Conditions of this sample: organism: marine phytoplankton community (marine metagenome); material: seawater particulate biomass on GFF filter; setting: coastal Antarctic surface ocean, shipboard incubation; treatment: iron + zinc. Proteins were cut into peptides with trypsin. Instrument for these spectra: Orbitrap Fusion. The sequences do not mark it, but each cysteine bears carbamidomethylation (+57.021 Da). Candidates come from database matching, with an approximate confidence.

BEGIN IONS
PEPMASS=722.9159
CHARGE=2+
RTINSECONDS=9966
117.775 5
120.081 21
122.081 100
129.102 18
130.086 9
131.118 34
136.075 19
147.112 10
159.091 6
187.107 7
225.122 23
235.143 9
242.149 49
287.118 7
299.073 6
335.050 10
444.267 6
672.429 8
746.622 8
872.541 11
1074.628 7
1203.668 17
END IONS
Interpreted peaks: {"y1": 147.112, "y6": 672.429, "y8": 872.541, "y10": 1074.628, "y11": 1203.668, "b2": 242.149, "y1-H2O": 129.102, "y1-NH3": 130.086, "b2-NH3": 225.122}
Shortlist:
* LQETTSILLDALK [probable]
Mods: none | Matched intensity: 39% | Bond coverage: 5 of 12 | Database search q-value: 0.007 | Measured neutral mass: 1443.817 Da